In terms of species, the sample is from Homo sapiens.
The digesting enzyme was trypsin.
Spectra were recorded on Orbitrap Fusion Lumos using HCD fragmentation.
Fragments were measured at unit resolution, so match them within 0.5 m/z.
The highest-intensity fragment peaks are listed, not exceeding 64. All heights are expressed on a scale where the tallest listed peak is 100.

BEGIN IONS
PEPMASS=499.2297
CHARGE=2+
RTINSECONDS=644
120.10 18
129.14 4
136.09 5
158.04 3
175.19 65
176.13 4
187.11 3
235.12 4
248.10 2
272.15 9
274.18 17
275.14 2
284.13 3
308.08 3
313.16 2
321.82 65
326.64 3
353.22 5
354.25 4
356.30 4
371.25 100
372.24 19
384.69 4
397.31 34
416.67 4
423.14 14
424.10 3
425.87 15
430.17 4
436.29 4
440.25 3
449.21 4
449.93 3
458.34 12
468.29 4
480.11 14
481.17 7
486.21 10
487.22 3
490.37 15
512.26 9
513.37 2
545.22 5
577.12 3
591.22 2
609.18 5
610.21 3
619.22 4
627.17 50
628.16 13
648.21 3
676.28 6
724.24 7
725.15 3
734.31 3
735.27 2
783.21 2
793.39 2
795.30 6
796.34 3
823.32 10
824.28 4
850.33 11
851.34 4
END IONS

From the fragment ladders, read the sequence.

The precursor has m/z 499.2297 and charge 2+, which gives a neutral mass of 996.445 Da.

Series: y; read from: C-terminus; start: water plus a proton (19.018):
y1 175.19: +156.17 = R
y2 274.18: +98.99 = V
y3 371.25: +97.07 = P
y4 486.21: +114.96 = D
y6 793.39: +307.18 = a mass that would fit C(+57.02) + F, or C(+57.02) + M(+15.99)
y7 850.33: +56.94 = G
Going from the last y ion to the whole peptide (MH+): 147.12 = F

b series, reading in from the N-terminus, initial value a proton (1.007):
b? 512.26: +511.25 = residues left unassigned
b? 627.17: +114.91 = D
b? 724.24: +97.07 = P
b? 823.32: +99.08 = V
Beyond the last b ion, up to the whole peptide (MH+, less water): 156.12 = R

That gives FG<307.18>DPVR; these steps do not settle the rest.

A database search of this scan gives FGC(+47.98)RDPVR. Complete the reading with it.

307.18 = C(+47.98)R (calculated 307.095)
Calculated mass 996.445 Da; observed 996.445 Da.

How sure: very likely, 85%
Ions assigned:
y_1 175.19
y_2 274.18
y_3 371.25
y_4 486.21
y_5^2 321.82
y_6 793.39
y_6^2 397.31
y_7 850.33
y_7^2 425.87
b_4 512.26
b_5 627.17
b_6 724.24
b_7 823.32
y_1-NH3 158.04
y_3-H2O 353.22
y_4-H2O 468.29
b_2-H2O 187.11
b_5-H2O 609.18
a_7 795.30
prec-H2O^2 490.37
y_3 M+1 372.24
y_4 M+1 487.22
b_4 M+1 513.37
b_5 M+1 628.16
b_6 M+1 725.15
b_7 M+1 824.28
y_7 M+1 851.34